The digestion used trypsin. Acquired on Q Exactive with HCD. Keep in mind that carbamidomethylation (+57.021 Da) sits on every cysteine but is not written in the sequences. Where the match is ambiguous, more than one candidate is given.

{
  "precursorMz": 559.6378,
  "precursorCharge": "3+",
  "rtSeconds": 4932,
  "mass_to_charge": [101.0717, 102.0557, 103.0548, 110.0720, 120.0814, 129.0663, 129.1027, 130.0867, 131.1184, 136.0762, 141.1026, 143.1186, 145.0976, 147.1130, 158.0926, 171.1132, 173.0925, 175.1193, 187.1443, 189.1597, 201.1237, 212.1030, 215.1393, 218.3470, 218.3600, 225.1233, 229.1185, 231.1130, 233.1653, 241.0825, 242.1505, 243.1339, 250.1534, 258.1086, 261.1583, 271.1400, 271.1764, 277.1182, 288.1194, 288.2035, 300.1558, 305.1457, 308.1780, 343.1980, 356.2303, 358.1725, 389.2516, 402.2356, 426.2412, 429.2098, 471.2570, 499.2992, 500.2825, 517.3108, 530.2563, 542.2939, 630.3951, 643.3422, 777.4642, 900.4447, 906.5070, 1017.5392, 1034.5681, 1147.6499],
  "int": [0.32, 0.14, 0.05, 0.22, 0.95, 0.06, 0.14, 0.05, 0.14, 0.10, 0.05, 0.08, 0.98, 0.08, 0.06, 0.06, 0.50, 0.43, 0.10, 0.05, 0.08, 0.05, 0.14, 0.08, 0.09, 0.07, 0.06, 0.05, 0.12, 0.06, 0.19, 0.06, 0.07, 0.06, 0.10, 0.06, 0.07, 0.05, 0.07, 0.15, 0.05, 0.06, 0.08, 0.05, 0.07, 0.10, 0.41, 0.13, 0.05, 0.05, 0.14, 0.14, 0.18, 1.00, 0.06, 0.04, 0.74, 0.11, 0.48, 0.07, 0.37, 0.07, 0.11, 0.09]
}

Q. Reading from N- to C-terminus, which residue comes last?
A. R, that is, arginine.

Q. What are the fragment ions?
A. y4 at 517.3108, a2 at 145.0976, Imm-F at 120.0814, y5 at 630.3951, b2 at 173.0925, y6 at 777.4642, y1 at 175.1193, y3 at 389.2516, y7 at 906.5070, Imm-Q at 101.0717, internal LQ at 242.1505, y4-17 at 500.2825, y2 at 288.2035, internal DK[GG]L at 471.2570, internal TL at 215.1393, Imm-E at 102.0557, y4-18 at 499.2992, internal FL-28 at 233.1653, y8 at 1034.5681, b5 at 643.3422, internal DK[GG] at 358.1725, internal FL at 261.1583, internal TL-28 at 187.1443, y9 at 1147.6499, y4-18^2 at 250.1534, y8-17 at 1017.5392, y2-17 at 271.1764, b7 at 900.4447, internal K[GG]L at 356.2303, b3 at 288.1194, y1-17 at 158.0926, internal QE at 258.1086, b4 at 530.2563, internal ADK[GG] at 429.2098, internal LQT at 343.1980, internal EF at 277.1182, internal ADK[GG]L at 542.2939

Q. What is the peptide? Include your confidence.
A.
- TADK[GG]LQEFLQTLR (confidence 0.99)

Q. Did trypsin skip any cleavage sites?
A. Missed cleavages: none.

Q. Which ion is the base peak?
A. The peak at m/z 517.3108 is assigned to y4, which represents the last 4 residues (QTLR), charge 1+.

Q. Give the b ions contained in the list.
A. b2, b3, b4, b5 and b7.

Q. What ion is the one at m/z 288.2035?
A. The peak at m/z 288.2035 is assigned to y2, which represents the last 2 residues (LR), charge 1+.